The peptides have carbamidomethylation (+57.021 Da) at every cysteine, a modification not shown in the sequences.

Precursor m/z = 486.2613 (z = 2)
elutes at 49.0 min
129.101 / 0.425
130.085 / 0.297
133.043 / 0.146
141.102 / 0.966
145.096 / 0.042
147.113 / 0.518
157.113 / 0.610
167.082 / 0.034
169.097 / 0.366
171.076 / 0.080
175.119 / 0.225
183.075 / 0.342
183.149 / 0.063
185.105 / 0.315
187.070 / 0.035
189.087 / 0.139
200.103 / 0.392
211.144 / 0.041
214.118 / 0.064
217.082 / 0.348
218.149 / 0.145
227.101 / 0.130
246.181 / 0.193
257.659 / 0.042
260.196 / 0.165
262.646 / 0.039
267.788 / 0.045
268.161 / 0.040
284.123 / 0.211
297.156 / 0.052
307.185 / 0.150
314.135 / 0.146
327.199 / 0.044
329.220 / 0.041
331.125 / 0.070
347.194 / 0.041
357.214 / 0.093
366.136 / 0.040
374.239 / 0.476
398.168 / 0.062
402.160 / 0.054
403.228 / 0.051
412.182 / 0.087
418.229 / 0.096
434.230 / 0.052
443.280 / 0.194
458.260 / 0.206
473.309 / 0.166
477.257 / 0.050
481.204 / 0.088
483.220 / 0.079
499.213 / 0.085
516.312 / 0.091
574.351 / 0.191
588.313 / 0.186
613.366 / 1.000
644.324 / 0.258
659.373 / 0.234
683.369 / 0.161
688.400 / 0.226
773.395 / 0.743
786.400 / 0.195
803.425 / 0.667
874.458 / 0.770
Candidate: ADPNKADLK
Reliability: more likely than not
Next best: PADVNLSQK - less likely
Measured neutral mass: 970.508 Da
Explained peaks, assuming the first: 129.101 (y1-H2O) | 130.085 (y1-NH3) | 147.113 (y1) | 187.070 (b2) | 260.196 (y2) | 284.123 (b3) | 357.214 (y3-H2O) | 398.168 (b4) | 477.257 (precursor-H2O^2+) | 574.351 (y5) | 688.400 (y6)

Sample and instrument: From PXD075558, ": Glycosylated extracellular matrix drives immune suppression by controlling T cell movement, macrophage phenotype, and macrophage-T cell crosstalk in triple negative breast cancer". The biological material was derived from Homo sapiens. Protease used: trypsin. Data acquired on Q Exactive.